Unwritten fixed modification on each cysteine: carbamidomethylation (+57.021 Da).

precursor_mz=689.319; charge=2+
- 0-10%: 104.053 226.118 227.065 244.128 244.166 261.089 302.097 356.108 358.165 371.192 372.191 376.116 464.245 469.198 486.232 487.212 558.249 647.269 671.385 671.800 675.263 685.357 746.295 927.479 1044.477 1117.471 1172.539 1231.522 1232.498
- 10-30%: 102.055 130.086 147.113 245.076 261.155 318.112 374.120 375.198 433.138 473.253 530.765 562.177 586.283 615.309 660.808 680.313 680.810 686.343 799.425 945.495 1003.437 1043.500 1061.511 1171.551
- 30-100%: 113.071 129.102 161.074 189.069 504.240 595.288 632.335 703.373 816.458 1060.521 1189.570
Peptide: GMEDELAKENNK (99%)
PTMs: none; Monoisotopic mass: 1376.6242 Da; Protein match: 33 kDa subunit of oxygen evolving system of photosystem II (AXG93_4295s1910, A0A176WD99); Position in protein: 262-273
What each peak is:
147.11 → y1+
261.16 → y2+
375.20 → y3+
504.24 → y4+
632.34 → y5+
703.37 → y6+
816.46 → y7+
945.50 → y8+
473.25 → y8++
1060.52 → y9+
530.77 → y9++
1189.57 → y10+
595.29 → y10++
660.81 → y11++
189.07 → b2+
318.11 → b3+
433.14 → b4+
562.18 → b5+
675.26 → b6+
746.30 → b7+
1003.44 → b9+
1117.47 → b10+
1231.52 → b11+
129.10 → y1-H2O+
130.09 → y1-NH3+
244.13 → y2-NH3+
486.23 → y4-H2O+
487.21 → y4-NH3+
615.31 → y5-NH3+
685.36 → y6-H2O+
686.34 → y6-NH3+
799.43 → y7-NH3+
927.48 → y8-H2O+
464.25 → y8-H2O++
1043.50 → y9-NH3+
1171.55 → y10-H2O+
1172.54 → y10-NH3+
586.28 → y10-H2O++
161.07 → a2+
647.27 → a6+
680.31 → parent-H2O++
680.81 → parent-NH3++
227.07 → int ED-H2O
245.08 → int ED
261.09 → int ME
356.11 → int EDE-H2O
374.12 → int EDE
376.12 → int MED
102.06 → imm E
104.05 → imm M

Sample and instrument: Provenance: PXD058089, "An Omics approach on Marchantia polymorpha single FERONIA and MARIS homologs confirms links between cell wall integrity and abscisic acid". The analysed material came from Marchantia polymorpha. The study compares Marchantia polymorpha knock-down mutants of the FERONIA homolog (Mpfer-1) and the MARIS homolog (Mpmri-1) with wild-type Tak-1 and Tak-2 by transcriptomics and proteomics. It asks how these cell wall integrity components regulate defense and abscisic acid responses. Conditions of this sample: run type: fraction series; material: thallus with rhizoids; pooled conditions: Tak-1, Tak-2, Mpfer-1, Mpmri-1; extract: strong cation exchange fractionation; fraction: SCX fraction 6. Proteolytic enzyme: trypsin. The instrument was Q Exactive Plus, and the fragmentation method was HCD.